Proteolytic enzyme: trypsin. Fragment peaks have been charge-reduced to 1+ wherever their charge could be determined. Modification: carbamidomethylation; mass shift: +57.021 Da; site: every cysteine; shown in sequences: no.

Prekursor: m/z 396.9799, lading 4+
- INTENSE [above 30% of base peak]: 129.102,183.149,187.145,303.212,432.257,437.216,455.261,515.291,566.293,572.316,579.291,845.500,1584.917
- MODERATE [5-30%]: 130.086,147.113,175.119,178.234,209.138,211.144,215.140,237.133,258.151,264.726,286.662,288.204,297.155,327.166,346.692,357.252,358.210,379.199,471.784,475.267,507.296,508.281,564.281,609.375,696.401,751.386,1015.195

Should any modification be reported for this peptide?
None.

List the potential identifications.
HVLLRPEPAPGDKR
Confidence: 99%

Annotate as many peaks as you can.
y1 at 175.119, a2 at 209.138, b2 at 237.133, y5++ at 286.662, y2 at 303.212, b8++ at 471.784, y4 at 475.267, b9++ at 507.296, internal PAPGDK at 566.293, y5 at 572.316, b7 at 845.500

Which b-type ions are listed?
b2, b7, b8 and b9.

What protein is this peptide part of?
Bromodomain and WD repeat-containing protein 3 (LOC113505718, A0A7E5WUW7, Trichoplusia ni), residues 410 to 423; the same sequence is also encoded elsewhere (other genes: 1).